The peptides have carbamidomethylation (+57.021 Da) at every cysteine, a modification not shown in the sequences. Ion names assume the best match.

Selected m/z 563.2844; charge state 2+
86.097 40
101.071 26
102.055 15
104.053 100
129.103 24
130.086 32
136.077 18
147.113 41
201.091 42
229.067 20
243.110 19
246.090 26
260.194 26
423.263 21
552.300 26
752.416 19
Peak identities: 147.113 is y1 | 260.194 is y2 | 423.263 is y3 | 552.300 is y4 | 752.416 is y6 | 246.090 is b2 | 129.103 is y1-H2O | 130.086 is y1-NH3 | 229.067 is b2-NH3 | 243.110 is int(NQ) | 86.097 is imm(L/I) | 101.071 is imm(Q) | 102.055 is imm(E) | 104.053 is imm(M) | 136.077 is imm(Y)
Candidate sequences:
1. MNQTVEYIK (0.99)
Modifications: none | Formula: C49H80N12O16S | Mass error: +0.6 ppm | Explained intensity: 91% | Source protein: Uncharacterized protein (SPD_0547, A0A0H2ZNC3) | Taxon: Streptococcus pneumoniae | Neutral mass: 1124.554 Da

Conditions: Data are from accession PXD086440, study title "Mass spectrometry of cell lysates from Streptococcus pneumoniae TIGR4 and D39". Organisms in this study: Streptococcus pneumoniae TIGR4 and Streptococcus pneumoniae D39. For digestion, trypsin was used. The mass spectrometer was Q Exactive HF.